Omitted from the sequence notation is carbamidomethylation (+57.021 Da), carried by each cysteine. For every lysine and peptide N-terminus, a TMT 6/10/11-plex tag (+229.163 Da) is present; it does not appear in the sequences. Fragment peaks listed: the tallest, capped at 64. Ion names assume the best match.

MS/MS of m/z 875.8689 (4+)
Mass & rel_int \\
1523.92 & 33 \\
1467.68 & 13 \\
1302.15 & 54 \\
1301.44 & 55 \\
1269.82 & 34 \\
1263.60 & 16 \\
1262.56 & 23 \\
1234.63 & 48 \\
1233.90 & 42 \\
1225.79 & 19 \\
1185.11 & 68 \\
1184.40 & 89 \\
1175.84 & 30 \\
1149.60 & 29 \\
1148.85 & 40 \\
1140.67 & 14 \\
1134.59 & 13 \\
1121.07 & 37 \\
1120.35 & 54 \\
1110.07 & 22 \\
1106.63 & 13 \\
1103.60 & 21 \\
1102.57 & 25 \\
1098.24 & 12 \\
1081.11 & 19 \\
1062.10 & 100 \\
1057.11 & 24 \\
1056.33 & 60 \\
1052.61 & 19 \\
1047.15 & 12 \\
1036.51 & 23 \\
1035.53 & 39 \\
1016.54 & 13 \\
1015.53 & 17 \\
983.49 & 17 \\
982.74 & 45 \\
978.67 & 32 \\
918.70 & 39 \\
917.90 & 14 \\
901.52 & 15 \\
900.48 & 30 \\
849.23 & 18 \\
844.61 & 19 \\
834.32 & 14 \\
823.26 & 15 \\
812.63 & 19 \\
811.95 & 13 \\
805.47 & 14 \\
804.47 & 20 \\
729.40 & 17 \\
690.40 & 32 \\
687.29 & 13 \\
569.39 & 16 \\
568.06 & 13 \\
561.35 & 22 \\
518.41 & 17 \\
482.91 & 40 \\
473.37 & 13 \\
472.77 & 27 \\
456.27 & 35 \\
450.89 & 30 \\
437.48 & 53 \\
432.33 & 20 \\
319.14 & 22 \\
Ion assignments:
319.14	y3
456.27	y4
569.39	y5
729.40	y6
900.48	y8
450.89	y8^2+
1015.53	y9
1102.57	y10
1262.56	y11
834.32	y14^2+
1098.24	y18^2+
1148.85	y19^2+
1184.40	y20^2+
1233.90	y21^2+
432.33	b2
561.35	b3
690.40	b4
804.47	b5
1035.53	b7
518.41	b7^2+
1134.59	b8
568.06	b8^2+
811.95	b12^2+
917.90	b14^2+
982.74	b15^2+
1056.33	b16^2+
1120.35	b17^2+
1301.44	b20^2+
1047.15	b16-H2O^2+
1234.63	b19-H2O^2+
1106.63	a8
805.47	b5 isotope
901.52	y8 isotope
1016.54	y9 isotope
1036.51	b7 isotope
1103.60	y10 isotope
1263.60	y11 isotope
Matches: {"SDEENCAVATCRPDEFQCSDGNCIHGSR": "99%"}
Molecular formula: C134[13C]4H215N44[15N]O54S4
Calculated monoisotopic mass: 3499.4448 Da
Mass error: +0.5 ppm
Intensity explained: 55%
Backbone bonds with an ion: 20 of 27
Species: Homo sapiens
Observed mass: 3499.446 Da
Residues whose order the peaks leave open: S1-D2, C6-A7, C11-R12, P13-D14, G21-N22, G26-R28

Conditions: The biological material was derived from Homo sapiens. Experimental condition: run type: fraction series; strain: Jurkat; material: cells; health: T-cell acute lymphoblastic leukemia cell line; time: 4 hours; tmt channels: vehicle (DMSO) x3, ALV1 1 µM, ALV2 1 µM; fraction: 11. Digest: trypsin. Tandem mass spectra were obtained on Orbitrap Fusion Lumos by means of CID fragmentation. Fragments were measured at unit resolution, so match them within 0.5 m/z.